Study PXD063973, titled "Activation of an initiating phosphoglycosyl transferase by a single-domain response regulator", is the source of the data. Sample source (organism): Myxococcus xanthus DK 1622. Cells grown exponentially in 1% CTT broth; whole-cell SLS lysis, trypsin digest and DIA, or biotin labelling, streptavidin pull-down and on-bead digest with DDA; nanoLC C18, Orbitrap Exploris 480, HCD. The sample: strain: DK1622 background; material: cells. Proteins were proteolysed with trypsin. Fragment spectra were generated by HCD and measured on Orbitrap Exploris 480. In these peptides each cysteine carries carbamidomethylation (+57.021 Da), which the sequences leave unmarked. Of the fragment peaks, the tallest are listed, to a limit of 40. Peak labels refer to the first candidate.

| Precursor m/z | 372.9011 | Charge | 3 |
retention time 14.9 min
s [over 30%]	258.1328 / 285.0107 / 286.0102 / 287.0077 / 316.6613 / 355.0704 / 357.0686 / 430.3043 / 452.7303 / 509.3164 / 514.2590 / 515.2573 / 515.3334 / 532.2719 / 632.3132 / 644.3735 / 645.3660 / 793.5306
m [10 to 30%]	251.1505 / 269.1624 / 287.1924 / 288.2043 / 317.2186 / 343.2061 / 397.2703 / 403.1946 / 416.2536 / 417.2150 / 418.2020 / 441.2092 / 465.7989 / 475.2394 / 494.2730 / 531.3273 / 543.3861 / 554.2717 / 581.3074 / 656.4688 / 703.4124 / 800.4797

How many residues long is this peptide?
Its length is 10 residues.

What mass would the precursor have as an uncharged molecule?
1115.681 Da; that is (m/z − 1.00728) times 3.

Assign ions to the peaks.
y3 at 317.2186; y7²⁺ at 397.2703; y4 at 430.3043; y8²⁺ at 465.7989; y9²⁺ at 509.3164; y5 at 543.3861; y6 at 656.4688; y7 at 793.5306; b7 at 800.4797

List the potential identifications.
VSHHLILVAK (0.99)

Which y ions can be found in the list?
y3, y4, y5, y6, y7, y8 and y9.

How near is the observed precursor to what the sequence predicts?
The error is 0.0 ppm relative to the theoretical m/z of 372.9011.

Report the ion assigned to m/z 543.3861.
The ion observed at m/z 543.3861 is y5. It represents the last 5 residues (ILVAK), charge 1+.